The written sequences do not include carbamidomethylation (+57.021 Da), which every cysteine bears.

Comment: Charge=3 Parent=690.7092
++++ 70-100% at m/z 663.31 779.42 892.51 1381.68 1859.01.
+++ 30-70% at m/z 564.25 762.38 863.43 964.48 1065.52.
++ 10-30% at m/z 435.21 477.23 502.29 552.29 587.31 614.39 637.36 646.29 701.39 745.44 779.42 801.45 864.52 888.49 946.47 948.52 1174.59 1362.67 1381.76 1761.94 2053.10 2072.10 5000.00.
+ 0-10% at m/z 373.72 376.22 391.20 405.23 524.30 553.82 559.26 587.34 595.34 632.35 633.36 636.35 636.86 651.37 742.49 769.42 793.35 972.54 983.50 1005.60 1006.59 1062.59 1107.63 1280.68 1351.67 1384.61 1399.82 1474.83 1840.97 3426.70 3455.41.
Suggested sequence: FPAHVVQILTTTVVECQK
Confidence in the match: very high, 99%
Mods: only the fixed ones
Share of listed intensity explained: 46%
Backbone bonds with an ion: 11 of 17
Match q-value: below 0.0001
Precursor neutral mass: 2069.106 Da
Order not fixed by the main ion series: F1-V5, C16-K18
Peak labels:
* 435.21 = y3 +CQK
* 564.25 = y4 +E
* 663.31 = y5 +V
* 762.38 = y6 +V
* 863.43 = y7 +T
* 964.48 = y8 +T
* 1065.52 = y9 +T
* 552.29 = b5
* 651.37 = b6 +V
* 779.42 = b7 +Q
* 892.51 = b8 +I
* 1005.60 = b9 +L
* 553.82 = b10²⁺ +T
* 646.29 = y5-NH3
* 946.47 = y8-H2O
* 701.39 = y12-H2O²⁺
* 633.36 = b6-H2O
* 595.34 = b11-H2O²⁺
* 745.44 = b14-NH3²⁺
* 405.23 = int. PAHV

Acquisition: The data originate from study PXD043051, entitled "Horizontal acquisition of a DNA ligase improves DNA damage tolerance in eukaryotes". The sample material stems from Adineta vaga. Experimental condition: material: whole animal soluble protein extract. Proteins were proteolysed with trypsin. Instrument used: timsTOF Pro.